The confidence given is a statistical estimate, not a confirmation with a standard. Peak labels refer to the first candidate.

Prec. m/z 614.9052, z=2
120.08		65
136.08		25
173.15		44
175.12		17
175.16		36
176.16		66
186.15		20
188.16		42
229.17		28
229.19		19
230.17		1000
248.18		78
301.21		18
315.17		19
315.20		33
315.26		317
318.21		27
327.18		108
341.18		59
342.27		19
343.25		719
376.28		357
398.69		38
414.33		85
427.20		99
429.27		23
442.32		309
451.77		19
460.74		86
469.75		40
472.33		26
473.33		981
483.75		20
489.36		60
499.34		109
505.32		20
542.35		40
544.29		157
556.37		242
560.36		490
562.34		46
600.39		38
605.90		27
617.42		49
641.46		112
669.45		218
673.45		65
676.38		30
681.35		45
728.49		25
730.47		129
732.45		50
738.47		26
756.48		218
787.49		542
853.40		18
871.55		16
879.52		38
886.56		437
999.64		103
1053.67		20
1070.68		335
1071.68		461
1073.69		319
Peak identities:
| m/z | ion |
|---|---|
| 376.28 | y1 +K(tmt) |
| 473.33 | y2 +P |
| 560.36 | y3 +S |
| 673.45 | y4 +I |
| 730.47 | y5 +G |
| 787.49 | y6 +G |
| 886.56 | y7 +V |
| 343.25 | b1 +(tmt)-L |
| 442.32 | b2 +V |
| 499.34 | b3 +G |
| 556.37 | b4 +G |
| 669.45 | b5 +I |
| 756.48 | b6 +S |
| 542.35 | y3-H2O |
| 738.47 | b6-H2O |
| 315.26 | a1 |
| 414.33 | a2 |
| 641.46 | a5 |
| 728.49 | a6 |
| 605.90 | prec-H2O^2+ |
| 315.17 | int GGIS |
| 230.17 | intact tag |
Best candidate: (tmt)-LVGGISPK(tmt) (confidence 0.99)
PTMs: a TMT 6/10/11-plex tag on the N-terminus and a TMT 6/10/11-plex tag on K8
Formula: C51[13C]8H103N11[15N]2O14
Bond coverage: 7 of 7
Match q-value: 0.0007
Protein match: Succinate--CoA ligase [ADP/GDP-forming] subunit alpha, mitochondrial (Scsalpha1, Q94522)
Species: Drosophila melanogaster
Measured neutral mass: 1227.796 Da

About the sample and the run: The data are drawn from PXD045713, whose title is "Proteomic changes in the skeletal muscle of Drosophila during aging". Organism: Drosophila melanogaster. Conditions of this sample: run type: fraction series; strain: w1118; material: thorax (skeletal muscle), male; mixed conditions: age 1 week and 8 weeks; fraction: 15. The peptides result from digestion with trypsin. MS instrument: Orbitrap Fusion | fragmentation: HCD.